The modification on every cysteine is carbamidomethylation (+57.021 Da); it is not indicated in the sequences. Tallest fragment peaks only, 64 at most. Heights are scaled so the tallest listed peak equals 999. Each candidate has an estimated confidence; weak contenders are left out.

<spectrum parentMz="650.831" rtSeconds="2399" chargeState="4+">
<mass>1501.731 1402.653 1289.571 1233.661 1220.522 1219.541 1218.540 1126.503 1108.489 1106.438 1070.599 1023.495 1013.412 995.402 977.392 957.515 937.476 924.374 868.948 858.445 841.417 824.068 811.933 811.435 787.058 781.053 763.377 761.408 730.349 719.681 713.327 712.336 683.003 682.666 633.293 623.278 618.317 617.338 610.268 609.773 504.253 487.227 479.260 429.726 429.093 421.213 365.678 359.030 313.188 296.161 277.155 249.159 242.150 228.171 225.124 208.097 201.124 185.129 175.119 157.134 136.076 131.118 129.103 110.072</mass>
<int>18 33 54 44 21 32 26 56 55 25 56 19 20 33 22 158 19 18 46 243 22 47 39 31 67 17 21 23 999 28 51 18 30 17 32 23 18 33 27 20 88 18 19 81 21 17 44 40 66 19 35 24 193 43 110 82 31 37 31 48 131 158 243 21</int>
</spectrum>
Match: LQALEDGHDTSSIYLVKPENTNR (0.99)
Theoretical neutral mass: 2599.2878 Da
Matched intensity: 72%
Bond coverage: 14 of 22
Neutral mass: 2599.295 Da
Order not shown by the fragments: L1-Q2, L4-E5, D6-G7, T10-I13, N20-N22
Annotation: 110.072 imm(H), 136.076 imm(Y), 157.134 AL-CO internal, 175.119 y1, 185.129 AL internal, 201.124 SI internal, 225.124 b2-NH3, 228.171 VK internal, 242.150 b2, 249.159 IY-CO internal, 277.155 IY internal, 296.161 b3-NH3, 313.188 b3, 365.678 y6++, 421.213 y7-NH3++, 429.726 y7++, 479.260 y8++, 487.227 y4-NH3, 504.253 y4, 617.338 y10++, 633.293 y5, 682.666 y18+++, 683.003 y18+++ 13C, 712.336 y6-H2O, 713.327 y6-NH3, 730.349 y6, 763.377 y20+++, 787.058 y21+++, 811.435 y14++, 811.933 y14++ 13C, 841.417 y7-NH3, 858.445 y7, 868.948 y15++, 937.476 y16++, 957.515 y8, 1023.495 y18++, 1070.599 y9, 1233.661 y10

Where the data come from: Sample: Homo sapiens. The fragmentation method was HCD.